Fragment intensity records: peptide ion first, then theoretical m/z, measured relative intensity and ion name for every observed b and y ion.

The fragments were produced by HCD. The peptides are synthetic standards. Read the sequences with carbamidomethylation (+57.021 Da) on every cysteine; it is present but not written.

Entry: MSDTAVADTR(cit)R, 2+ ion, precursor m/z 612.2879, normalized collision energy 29
175.1190	8	y1+
219.0798	12	b2+
334.1067	24	b3+
433.2518	10	y3+
435.1544	7	b4+
506.1915	9	b5+
548.2787	27	y4+
605.2599	7	b6+
619.3158	100	y5+
718.3842	73	y6+
789.4213	60	y7+
890.4690	22	y8+
1005.4960	31	y9+
1092.5280	19	y10+

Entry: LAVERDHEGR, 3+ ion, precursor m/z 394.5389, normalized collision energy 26
175.1190	1	y1+
185.1284	8	b2+
232.1404	7	y2+
361.1830	2	y3+
385.1886	4	y6++
449.7099	13	y7++
498.2419	7	y4+
499.2441	79	y8++
534.7627	100	y9++
613.2689	1	y5+

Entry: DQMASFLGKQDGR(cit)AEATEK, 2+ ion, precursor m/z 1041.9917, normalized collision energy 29
244.0928	100	b2+
375.1333	77	b3+
377.2031	64	y3+
448.2402	68	y4+
533.2025	22	b5+
577.2828	38	y5+
648.3199	89	y6+
680.2708	22	b6+
793.3549	27	b7+
819.4101	39	y15++
854.9286	24	y16++
862.4265	34	y8+
1106.5299	28	b10+
1221.5569	62	b11+
1290.6284	69	y12+
1403.7125	39	y13+